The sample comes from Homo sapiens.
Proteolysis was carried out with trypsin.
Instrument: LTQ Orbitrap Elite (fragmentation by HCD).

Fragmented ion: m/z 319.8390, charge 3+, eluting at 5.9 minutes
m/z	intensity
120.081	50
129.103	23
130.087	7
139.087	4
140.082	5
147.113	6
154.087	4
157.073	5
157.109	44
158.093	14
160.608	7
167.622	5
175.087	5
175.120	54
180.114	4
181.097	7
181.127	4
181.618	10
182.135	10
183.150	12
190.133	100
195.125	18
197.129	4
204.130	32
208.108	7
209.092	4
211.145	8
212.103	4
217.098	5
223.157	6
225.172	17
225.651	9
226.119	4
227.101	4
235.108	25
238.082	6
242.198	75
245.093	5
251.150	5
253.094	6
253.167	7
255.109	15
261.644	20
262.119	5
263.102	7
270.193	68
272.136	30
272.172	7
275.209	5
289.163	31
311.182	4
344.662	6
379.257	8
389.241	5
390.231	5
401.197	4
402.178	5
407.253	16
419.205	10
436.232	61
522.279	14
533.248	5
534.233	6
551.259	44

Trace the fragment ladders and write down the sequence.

Given a precursor m/z of 319.8390 and a charge of 3+, the neutral mass equals 956.495 Da.

y fragments, read from the C-terminus, starting with one water and one proton (19.018):
y1 175.120: +156.102 = R
y2 289.163: +114.043 = N
y3 436.232: +147.069 = F
y4 551.259: +115.027 = D
Difference between MH+ and the last y ion: 406.24 = a gap, not read here

b ladder (N-terminus first), start = proton (1.007):
b2 270.193: +269.186 = a gap (could be L/I + R, in either order)
b3 407.253: +137.060 = H
b4 522.279: +115.026 = D
Last b ion to whole peptide (MH+, less water): 417.21 = a gap, not read here

Partial sequence: (269.186 Da)HDFNR.

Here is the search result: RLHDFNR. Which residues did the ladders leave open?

RL accounts for the 269.186 gap (calc. 269.185).
Peptide mass: 956.494 Da (calculated).

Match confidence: very high, 99%
Fragment matches: 175.120 -> y(1) +R; 289.163 -> y(2) +N; 436.232 -> y(3) +F; 551.259 -> y(4) +D; 344.662 -> y(5)++ +H; 270.193 -> b(2) +RL; 407.253 -> b(3) +H; 204.130 -> b(3)++; 522.279 -> b(4) +D; 261.644 -> b(4)++; 157.109 -> y(1)-H2O; 158.093 -> y(1)-NH3; 272.136 -> y(2)-NH3; 419.205 -> y(3)-NH3; 533.248 -> y(4)-H2O; 534.233 -> y(4)-NH3; 253.167 -> b(2)-NH3; 389.241 -> b(3)-H2O; 195.125 -> b(3)-H2O++; 242.198 -> a(2); 379.257 -> a(3); 223.157 -> internal-LH-CO; 235.108 -> internal-DF-CO; 251.150 -> internal-LH; 253.094 -> internal-HD; 262.119 -> internal-FN; 263.102 -> internal-DF; 120.081 -> immonium F